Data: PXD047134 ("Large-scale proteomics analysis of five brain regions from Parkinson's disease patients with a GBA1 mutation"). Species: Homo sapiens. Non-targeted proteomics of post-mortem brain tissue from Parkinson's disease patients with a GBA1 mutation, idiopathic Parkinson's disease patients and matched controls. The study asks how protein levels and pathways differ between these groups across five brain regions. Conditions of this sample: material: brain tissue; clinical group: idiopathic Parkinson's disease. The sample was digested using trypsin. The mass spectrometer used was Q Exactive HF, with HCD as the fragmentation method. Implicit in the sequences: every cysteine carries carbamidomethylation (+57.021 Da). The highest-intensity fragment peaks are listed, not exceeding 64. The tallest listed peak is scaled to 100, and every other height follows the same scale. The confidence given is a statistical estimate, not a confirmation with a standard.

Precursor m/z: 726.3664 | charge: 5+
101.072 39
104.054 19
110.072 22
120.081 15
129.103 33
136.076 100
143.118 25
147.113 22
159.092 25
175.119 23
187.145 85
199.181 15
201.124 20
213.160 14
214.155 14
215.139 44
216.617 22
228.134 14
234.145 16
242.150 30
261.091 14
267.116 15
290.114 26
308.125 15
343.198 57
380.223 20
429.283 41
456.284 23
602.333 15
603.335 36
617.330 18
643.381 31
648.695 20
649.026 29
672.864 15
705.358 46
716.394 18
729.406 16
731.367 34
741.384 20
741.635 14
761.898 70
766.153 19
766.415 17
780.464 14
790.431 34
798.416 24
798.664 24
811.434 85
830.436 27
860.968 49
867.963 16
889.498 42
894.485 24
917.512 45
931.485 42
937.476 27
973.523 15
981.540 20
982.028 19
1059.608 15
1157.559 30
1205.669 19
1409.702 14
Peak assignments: imm(Q) 101.072, imm(M) 104.054, imm(H) 110.072, imm(Y) 136.076, y_1 175.119, b_3-H2O 290.114, b_3 308.125, y_11^2+ 603.335, y_5 617.330, y_6 716.394, y_14^2+ 780.464, y_11 1205.669
Match: GSYMEVEDNRSQVETDDLILKPGVVHVIDVDR (uncertain, 60%)
Observed mass: 3626.796 Da
Likely co-fragmented peptide: TLQLVVLDADTINHPAQLSK (3+, m/z 726.07): y_1 147.113, b_2 215.139, y_2 234.145, b_3 343.198, b_4 456.284, y_6 643.381, y_8 894.485, y_13 1409.702